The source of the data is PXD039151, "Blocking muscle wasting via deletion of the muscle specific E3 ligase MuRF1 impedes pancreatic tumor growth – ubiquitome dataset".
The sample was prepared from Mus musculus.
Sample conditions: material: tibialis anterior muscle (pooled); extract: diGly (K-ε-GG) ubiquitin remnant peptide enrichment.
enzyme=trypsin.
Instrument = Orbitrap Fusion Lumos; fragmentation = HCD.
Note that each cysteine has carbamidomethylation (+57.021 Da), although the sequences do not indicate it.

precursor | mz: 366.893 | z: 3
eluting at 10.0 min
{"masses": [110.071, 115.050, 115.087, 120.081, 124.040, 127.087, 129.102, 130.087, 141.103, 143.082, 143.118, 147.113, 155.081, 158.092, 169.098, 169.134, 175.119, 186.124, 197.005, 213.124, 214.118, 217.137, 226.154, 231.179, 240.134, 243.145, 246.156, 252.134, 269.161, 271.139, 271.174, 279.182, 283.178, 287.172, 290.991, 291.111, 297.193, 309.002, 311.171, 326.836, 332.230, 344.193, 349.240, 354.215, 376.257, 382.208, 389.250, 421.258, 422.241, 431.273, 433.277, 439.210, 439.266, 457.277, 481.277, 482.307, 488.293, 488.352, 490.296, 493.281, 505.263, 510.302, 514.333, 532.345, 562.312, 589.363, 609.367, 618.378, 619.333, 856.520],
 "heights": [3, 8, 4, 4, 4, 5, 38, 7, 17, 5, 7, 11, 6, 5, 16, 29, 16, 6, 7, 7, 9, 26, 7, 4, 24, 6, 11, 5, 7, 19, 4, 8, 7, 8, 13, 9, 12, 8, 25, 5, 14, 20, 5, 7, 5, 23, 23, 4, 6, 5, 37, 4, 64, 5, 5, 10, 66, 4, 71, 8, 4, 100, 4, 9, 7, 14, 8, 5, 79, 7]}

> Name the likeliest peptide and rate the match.
KPAAAAVTK(+114.04)K 99%

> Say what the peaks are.
b6 (510.302) | y3 (490.296) | b5 (439.266) | y1-H2O (129.102) | int PAAA (311.171) | int PAA (240.134) | int PAAAA (382.208) | y2 (389.250) | y4 (589.363) | b3 (297.193) | y1 (147.113) | a6 (482.307) | int AAA (214.118) | b3-H2O (279.182) | b7 (609.367) | b6-NH3 (493.281) | y1-NH3 (130.087) | b2 (226.154) | b5-NH3 (422.241) | int PAAAAV (481.277) | b5-H2O (421.258)

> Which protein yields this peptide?
Histone H1.2 (H1-2, P15864), residues 160 to 169.

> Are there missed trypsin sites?
No.

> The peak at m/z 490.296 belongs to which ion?
m/z 490.296 is identified as y3, representing the last 3 residues (TKK), charge 1+.

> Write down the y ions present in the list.
y1, y2, y3 and y4.